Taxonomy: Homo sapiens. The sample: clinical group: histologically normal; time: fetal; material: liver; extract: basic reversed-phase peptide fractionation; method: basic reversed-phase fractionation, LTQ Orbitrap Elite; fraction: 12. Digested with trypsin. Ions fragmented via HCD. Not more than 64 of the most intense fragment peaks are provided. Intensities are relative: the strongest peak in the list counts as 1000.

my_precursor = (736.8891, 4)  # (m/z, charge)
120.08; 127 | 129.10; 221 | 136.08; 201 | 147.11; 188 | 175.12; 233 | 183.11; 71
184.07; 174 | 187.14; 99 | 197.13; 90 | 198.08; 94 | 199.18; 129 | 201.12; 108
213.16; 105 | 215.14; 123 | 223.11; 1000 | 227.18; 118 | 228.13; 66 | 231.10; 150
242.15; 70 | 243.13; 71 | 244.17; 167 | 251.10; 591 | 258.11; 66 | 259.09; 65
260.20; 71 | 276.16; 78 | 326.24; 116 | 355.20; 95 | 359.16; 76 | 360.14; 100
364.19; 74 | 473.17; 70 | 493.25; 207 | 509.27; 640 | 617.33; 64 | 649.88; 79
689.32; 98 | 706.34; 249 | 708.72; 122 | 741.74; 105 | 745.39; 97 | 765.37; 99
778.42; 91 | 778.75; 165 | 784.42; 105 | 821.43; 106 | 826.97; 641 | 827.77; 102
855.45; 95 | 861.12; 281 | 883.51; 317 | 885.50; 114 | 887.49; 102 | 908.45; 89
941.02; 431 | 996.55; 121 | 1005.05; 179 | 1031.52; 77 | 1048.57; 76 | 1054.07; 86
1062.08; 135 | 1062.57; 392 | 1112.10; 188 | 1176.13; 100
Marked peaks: 136.08 imm. Y, 175.12 y1, 187.14 int LT-CO, 197.13 int LT-H2O, 213.16 int VL, 215.14 int LT, 223.11 a2, 228.13 int QV, 231.10 int TE, 243.13 int EL, 251.10 b2, 258.11 int EQ, 355.20 int PKE, 359.16 int TEQ, 364.19 b3, 649.88 y11^2+, 708.72 y18^3+, 741.74 y19^3+, 784.42 y20^3+, 826.97 y14^2+, 861.12 y22^3+, 883.51 y15^2+, 941.02 y16^2+, 996.55 y17-NH3^2+, 1005.05 y17^2+, 1054.07 y18-NH3^2+, 1062.57 y18^2+, 1112.10 y19^2+, 1176.13 y20^2+
Candidate peptides:
1. SYLTEQVN(deam)QDLPKEVLAELEALERR	leaning, 80%
Neutral mass: 2943.527 Da